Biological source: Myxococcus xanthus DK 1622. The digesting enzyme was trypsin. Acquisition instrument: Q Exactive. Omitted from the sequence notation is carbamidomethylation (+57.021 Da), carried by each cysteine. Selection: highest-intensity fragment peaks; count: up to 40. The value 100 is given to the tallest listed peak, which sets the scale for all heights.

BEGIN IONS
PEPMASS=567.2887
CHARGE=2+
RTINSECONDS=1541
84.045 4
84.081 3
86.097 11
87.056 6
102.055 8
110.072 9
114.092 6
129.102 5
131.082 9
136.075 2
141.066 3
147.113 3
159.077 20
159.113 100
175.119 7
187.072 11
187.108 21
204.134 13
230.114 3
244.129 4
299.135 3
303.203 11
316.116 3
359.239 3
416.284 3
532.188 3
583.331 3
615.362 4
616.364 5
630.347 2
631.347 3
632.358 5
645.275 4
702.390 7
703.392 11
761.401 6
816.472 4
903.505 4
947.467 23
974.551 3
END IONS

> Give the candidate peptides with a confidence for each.
SVGEETDIVGK (very high)

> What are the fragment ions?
[(84.05, "imm. E-18"), (84.08, "imm. K-17"), (86.10, "imm. L/I"), (102.06, "imm. E"), (129.10, "y1-18"), (147.11, "y1"), (159.08, "internal-GE-28"), (159.11, "a2"), (187.07, "internal-GE"), (187.11, "b2"), (204.13, "y2"), (244.13, "b3"), (303.20, "y3"), (316.12, "internal-GEE"), (416.28, "y4"), (632.36, "y6"), (761.40, "y7"), (947.47, "y9")]

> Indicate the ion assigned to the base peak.
m/z 159.113 is a2: the first 2 residues (SV), charge 1+, minus CO.

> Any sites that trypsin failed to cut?
None.

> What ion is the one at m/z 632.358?
m/z 632.358 is assigned as y6, that is, the last 6 residues (TDIVGK), charge 1+.

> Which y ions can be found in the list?
y1, y2, y3, y4, y6, y7 and y9.